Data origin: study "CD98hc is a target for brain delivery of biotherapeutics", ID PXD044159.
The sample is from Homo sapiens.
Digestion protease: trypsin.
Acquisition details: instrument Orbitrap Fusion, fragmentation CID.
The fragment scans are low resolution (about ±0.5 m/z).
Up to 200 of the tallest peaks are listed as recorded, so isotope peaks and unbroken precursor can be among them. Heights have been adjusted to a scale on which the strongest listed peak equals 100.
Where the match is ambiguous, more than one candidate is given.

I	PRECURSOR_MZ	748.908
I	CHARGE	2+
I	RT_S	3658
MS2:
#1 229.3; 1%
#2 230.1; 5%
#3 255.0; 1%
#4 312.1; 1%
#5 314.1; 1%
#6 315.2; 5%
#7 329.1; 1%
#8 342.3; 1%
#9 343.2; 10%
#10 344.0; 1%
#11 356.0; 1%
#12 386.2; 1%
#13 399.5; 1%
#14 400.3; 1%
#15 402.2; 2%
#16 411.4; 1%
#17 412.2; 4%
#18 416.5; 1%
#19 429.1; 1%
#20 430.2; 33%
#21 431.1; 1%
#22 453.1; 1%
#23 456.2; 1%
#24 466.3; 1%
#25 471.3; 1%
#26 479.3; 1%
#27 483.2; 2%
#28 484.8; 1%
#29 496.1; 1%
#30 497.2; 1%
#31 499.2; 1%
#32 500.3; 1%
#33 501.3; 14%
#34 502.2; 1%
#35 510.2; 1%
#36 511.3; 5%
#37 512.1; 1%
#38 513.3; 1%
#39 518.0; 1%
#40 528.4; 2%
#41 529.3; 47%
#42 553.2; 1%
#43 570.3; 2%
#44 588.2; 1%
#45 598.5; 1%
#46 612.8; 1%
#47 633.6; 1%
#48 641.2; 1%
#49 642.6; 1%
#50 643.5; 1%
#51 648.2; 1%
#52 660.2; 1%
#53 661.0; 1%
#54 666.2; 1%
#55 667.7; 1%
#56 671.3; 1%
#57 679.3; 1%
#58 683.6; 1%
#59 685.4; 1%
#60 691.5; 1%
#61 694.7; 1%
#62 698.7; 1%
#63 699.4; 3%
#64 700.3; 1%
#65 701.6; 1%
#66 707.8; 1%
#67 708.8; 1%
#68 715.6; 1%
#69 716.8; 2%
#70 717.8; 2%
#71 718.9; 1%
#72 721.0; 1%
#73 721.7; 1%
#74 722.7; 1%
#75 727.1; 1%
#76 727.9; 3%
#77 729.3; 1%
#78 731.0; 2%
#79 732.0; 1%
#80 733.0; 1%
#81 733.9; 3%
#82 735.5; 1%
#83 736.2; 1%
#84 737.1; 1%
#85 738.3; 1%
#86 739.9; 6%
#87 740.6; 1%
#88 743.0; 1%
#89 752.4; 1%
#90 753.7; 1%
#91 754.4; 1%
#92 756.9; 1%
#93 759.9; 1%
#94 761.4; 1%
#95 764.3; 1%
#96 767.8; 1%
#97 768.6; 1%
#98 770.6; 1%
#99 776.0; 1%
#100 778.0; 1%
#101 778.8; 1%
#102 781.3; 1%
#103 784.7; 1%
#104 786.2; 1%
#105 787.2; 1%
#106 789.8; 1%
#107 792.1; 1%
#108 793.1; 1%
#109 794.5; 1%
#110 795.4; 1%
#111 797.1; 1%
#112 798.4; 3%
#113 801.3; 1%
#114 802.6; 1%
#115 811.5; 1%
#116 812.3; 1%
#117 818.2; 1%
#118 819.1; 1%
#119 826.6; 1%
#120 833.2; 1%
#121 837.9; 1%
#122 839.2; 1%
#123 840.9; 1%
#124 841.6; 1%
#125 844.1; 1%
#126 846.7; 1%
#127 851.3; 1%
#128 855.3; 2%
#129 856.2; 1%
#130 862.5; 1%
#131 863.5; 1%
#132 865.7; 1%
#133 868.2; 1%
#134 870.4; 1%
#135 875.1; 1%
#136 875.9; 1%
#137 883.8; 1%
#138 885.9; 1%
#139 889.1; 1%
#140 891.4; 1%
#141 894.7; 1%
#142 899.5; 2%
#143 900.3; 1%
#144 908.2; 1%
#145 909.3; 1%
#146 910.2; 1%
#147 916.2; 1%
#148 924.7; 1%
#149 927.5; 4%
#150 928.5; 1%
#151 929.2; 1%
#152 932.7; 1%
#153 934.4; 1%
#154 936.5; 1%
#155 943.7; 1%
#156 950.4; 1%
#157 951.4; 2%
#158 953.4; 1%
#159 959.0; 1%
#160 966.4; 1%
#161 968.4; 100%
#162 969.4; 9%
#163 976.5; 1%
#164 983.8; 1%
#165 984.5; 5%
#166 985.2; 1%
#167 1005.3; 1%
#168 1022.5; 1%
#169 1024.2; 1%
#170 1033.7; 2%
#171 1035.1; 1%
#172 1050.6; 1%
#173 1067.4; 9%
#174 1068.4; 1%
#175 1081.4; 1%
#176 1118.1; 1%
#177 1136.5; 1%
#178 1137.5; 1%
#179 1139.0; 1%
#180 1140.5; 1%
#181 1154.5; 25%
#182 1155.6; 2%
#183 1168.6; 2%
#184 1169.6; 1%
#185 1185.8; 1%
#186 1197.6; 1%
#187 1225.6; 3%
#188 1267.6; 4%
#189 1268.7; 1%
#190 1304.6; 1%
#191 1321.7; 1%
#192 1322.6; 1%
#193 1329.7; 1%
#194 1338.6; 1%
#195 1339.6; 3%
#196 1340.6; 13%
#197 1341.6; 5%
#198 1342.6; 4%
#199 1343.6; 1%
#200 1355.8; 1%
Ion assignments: 315.2 a1, 343.2 b1, 412.2 b2-H2O, 430.2 b2, 431.1 b2 M+1, 501.3 a3, 511.3 b3-H2O, 512.1 b3-H2O M+1, 529.3 b3, 699.4 b5, 700.3 b5 M+1, 739.9 p-H2O^2, 798.4 y8, 855.3 y9, 856.2 y9 M+1, 927.5 b7, 928.5 b7 M+1, 951.4 y10-NH3, 968.4 y10, 969.4 y10 M+1, 984.5 b8, 1067.4 y11, 1068.4 y11 M+1, 1154.5 y12, 1155.6 y12 M+1, 1225.6 b11
Call: [TMT6plex]-ISVP[Oxidation]GPMGPSGPR (near certain)
Elemental formula: C62[13C]4H110N17[15N]O19S
Matched intensity: 69%
Bonds covered: 8 of 12
From protein: Collagen alpha-1(I) chain (COL1A1, P02452)
Location: 175-187
Taxon: Homo sapiens
Observed mass: 1495.801 Da
Stretches of unproven order: P6-M7, P9-G11, P12-R13